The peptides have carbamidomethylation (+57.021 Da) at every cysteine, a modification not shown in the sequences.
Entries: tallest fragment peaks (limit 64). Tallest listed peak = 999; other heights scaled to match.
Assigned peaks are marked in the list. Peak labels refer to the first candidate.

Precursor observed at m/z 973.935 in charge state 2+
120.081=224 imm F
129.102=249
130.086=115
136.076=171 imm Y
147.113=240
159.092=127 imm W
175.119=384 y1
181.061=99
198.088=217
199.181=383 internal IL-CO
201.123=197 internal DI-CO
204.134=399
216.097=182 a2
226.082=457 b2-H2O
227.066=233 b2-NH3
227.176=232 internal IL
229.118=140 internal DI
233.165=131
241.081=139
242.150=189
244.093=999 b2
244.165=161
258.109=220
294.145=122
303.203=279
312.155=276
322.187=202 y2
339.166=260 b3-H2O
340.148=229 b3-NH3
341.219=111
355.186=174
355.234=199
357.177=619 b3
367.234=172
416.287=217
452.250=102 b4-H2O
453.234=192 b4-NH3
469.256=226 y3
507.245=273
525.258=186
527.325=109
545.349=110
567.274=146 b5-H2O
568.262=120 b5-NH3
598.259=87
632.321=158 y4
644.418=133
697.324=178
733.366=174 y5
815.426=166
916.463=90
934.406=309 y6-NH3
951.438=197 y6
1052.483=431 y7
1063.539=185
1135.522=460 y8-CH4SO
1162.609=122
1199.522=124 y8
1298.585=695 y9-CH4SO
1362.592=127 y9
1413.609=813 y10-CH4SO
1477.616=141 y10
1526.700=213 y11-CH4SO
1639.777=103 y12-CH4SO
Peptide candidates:
- QDILDYM[Oxidation]TW[Dioxidation]TYFFR: fairly confident, 90%
Molecular formula: C91H123N19O27S | Matched intensity: 65% | Backbone bonds with an ion: 12 of 13 | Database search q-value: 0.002 | Residues the ladder does not order: Q1-D2

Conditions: The study covers Spodoptera frugiperda and Trichoplusia ni. Sample conditions: strain: Sf21; material: cells; extract: tryptic peptides, high pH reversed-phase prefractionated; method: MaxQuant Andromeda peak list, HCD FTMS. Proteins were cut into peptides with trypsin. Charge deconvolution was applied to those fragments whose charge was readable.